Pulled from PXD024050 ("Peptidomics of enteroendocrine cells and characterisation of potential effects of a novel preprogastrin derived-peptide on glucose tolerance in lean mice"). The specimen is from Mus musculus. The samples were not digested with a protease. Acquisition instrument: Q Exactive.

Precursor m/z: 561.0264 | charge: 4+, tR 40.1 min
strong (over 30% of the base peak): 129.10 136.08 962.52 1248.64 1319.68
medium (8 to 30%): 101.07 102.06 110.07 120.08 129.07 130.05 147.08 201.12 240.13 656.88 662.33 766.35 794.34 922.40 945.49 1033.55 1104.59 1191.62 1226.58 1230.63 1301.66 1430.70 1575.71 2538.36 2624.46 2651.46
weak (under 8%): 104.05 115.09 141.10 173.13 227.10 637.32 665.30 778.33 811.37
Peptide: VMRDYEQAGSAAPSVFSRNR, 90%
Mods: none
Calculated monoisotopic mass: 2240.0756 Da
Precursor error: +0.4 ppm
Matched intensity: 65%
Backbone bonds with an ion: 8 of 19
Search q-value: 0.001
Protein match: Musculoskeletal embryonic nuclear protein 1 (Mustn1, Q99JI1)
Organism: Mus musculus
Identified fragments: {"y8": 962.52, "y9": 1033.55, "y10": 1104.59, "y11": 1191.62, "y12": 1248.64, "y13": 1319.68, "b5": 665.30, "b6": 794.34, "b7": 922.40, "y5-NH3": 662.33, "y8-NH3": 945.49, "y12-H2O": 1230.63, "y13-H2O": 1301.66, "y14-NH3": 1430.70, "a6": 766.35, "int AG": 129.07, "int AAP": 240.13, "immonium Q": 101.07, "immonium E": 102.06, "immonium M": 104.05, "immonium F": 120.08, "immonium Y": 136.08}